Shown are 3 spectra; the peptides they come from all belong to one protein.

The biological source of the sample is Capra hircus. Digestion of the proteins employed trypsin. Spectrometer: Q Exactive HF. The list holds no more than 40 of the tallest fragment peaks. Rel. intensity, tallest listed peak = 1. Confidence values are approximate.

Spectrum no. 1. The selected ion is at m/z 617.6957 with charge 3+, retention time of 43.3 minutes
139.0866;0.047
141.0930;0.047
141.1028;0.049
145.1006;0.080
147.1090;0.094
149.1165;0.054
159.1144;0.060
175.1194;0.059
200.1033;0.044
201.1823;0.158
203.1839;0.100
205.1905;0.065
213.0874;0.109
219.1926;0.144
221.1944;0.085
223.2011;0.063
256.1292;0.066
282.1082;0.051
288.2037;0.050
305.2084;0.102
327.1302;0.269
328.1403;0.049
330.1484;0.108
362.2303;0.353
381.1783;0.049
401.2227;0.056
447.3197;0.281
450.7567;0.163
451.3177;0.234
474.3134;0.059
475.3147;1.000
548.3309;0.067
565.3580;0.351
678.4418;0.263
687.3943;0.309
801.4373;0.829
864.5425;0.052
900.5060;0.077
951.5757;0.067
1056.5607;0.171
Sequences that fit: {"(itraq8)-GLPDNVSSVLNK(itraq8)": "high, 99%"}
Peak labels:
  213.0874 internal-PD
  305.2084 whole tag
  327.1302 internal-PDN
  362.2303 b1
  447.3197 a2
  451.3177 y1
  475.3147 b2
  548.3309 y2-NH3
  565.3580 y2
  678.4418 y3
  687.3943 b4
  801.4373 b5
  864.5425 y5
  900.5060 b6
  951.5757 y6
  1056.5607 b8-H2O

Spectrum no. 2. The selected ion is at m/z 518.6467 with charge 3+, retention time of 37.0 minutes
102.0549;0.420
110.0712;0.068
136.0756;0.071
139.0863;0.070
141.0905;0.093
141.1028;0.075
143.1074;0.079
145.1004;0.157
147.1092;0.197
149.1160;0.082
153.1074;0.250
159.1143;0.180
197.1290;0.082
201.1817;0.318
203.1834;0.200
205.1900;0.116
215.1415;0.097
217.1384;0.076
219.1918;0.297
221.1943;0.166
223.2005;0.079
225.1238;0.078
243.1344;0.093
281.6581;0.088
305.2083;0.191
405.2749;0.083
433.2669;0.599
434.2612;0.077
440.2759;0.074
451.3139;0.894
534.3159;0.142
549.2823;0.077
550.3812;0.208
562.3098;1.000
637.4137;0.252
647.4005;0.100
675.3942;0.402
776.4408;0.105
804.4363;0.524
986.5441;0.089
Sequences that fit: {"(itraq8)-QELELSVK(itraq8)": "high, 99%"}
Peak labels:
  102.0549 immonium E
  225.1238 internal-EL-H2O
  243.1344 internal-EL
  305.2083 whole tag
  405.2749 a1
  433.2669 b1
  440.2759 y5^2
  451.3139 y1
  534.3159 a2
  550.3812 y2
  562.3098 b2
  637.4137 y3
  647.4005 a3
  675.3942 b3
  776.4408 a4
  804.4363 b4
  986.5441 b6-H2O

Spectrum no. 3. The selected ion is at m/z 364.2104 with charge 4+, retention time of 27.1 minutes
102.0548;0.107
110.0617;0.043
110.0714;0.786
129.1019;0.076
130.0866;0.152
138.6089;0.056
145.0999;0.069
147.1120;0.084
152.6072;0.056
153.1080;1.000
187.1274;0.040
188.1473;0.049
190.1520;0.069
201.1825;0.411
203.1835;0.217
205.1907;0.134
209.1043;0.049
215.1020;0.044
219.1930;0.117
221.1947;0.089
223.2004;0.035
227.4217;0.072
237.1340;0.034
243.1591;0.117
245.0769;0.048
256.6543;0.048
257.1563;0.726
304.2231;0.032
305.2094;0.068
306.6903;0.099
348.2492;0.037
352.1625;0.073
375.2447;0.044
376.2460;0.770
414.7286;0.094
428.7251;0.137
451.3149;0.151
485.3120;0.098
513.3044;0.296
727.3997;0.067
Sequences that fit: {"(itraq8)-AHVDEFK(itraq8)": "high, 99%"}
Peak labels:
  102.0548 immonium E
  110.0714 immonium H
  215.1020 internal-VD
  237.1340 internal-HV
  245.0769 internal-DE
  257.1563 b2^2
  305.2094 whole tag
  306.6903 b3^2
  348.2492 a1
  376.2460 b1
  428.7251 b5^2
  451.3149 y1
  485.3120 a2
  513.3044 b2
  727.3997 b4

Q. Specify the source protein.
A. UTP--glucose-1-phosphate uridylyltransferase (UGP2, A0A8C2QV41).

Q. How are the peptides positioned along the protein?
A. QELELSVK (35-42), GLPDNVSSVLNK (105-116), AHVDEFK (322-328).

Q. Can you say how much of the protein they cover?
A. The peptides cover 27 of the 517 residues, i.e. 5%.